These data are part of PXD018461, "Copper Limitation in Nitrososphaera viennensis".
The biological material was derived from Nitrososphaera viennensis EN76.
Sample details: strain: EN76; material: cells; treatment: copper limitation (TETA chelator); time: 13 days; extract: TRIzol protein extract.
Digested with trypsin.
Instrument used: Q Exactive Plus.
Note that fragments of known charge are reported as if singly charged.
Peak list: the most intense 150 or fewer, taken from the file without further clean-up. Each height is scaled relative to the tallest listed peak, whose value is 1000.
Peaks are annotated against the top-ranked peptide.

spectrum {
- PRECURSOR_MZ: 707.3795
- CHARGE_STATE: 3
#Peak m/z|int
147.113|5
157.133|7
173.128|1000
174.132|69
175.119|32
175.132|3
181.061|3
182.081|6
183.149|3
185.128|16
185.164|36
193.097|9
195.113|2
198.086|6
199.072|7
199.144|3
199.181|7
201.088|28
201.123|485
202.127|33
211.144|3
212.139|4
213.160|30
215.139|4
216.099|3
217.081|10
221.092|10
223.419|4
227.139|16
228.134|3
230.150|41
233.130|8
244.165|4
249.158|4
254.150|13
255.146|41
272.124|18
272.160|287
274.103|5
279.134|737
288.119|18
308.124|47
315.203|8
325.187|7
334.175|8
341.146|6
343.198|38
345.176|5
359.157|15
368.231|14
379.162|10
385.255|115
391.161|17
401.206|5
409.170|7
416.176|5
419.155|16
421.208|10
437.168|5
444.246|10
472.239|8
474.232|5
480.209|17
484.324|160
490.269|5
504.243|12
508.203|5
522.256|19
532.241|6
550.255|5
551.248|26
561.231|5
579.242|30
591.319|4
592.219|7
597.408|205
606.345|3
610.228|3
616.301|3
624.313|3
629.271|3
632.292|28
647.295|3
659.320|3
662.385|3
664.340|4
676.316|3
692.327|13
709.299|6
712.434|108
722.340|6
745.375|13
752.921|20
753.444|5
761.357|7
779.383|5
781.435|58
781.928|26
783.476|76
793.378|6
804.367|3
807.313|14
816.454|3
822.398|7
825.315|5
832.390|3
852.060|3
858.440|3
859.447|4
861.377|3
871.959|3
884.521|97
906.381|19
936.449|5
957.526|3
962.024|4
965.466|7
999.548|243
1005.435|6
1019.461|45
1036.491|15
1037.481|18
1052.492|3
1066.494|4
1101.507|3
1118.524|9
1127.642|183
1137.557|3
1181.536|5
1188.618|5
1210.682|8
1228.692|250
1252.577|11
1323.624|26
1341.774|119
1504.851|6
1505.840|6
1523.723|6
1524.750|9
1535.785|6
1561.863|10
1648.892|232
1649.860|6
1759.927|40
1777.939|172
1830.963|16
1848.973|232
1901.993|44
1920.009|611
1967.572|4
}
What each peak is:
* 157.133 = internal LA-CO
* 173.128 = a2
* 174.132 = a2 13C
* 175.119 = y1
* 183.149 = internal LP-CO
* 185.128 = internal LA
* 185.164 = internal IV-CO
* 193.097 = internal GY-CO
* 199.072 = internal ES-H2O
* 201.088 = internal AE
* 201.123 = b2
* 202.127 = b2 13C
* 211.144 = internal LP
* 212.139 = internal TK-H2O
* 213.160 = internal IV
* 215.139 = internal LT
* 217.081 = internal ES
* 221.092 = internal GY
* 230.150 = internal TK
* 244.165 = a3
* 254.150 = b3-H2O
* 255.146 = y2-NH3
* 272.124 = internal AAE
* 272.160 = b3
* 274.103 = internal ESG
* 288.119 = internal AES
* 308.124 = internal SGY
* 315.203 = a4
* 325.187 = b4-H2O
* 334.175 = internal GYL
* 343.198 = b4
* 345.176 = internal TKD
* 359.157 = internal AAES
* 368.231 = y3-NH3
* 385.255 = y3
* 401.206 = internal TADI
* 421.208 = internal SGYL
* 437.168 = internal ESGY
* 444.246 = a5
* 472.239 = b5
* 484.324 = y4
* 597.408 = y5
* 662.385 = y12-H2O²⁺
* 712.434 = y6
* 752.921 = y13²⁺
* 781.435 = y14²⁺
* 783.476 = y7
* 884.521 = y8
* 999.548 = y9
* 1127.642 = y10
* 1210.682 = y11-H2O
* 1228.692 = y11
* 1341.774 = y12
* 1504.851 = y13
* 1523.723 = b15
* 1561.863 = y14
* 1648.892 = y15
* 1759.927 = y16-H2O
* 1777.939 = y16
* 1830.963 = b18-H2O
* 1848.973 = b18
* 1901.993 = y18-H2O
* 1920.009 = y18
Top candidate: SLAAESGYLTKDTADIVLPR (prob. 99%)
Modified residues: none | Precursor mass error: +0.3 ppm | Intensity explained: 79% | Organism: Nitrososphaera viennensis | Residues the ladder does not order: S1-L2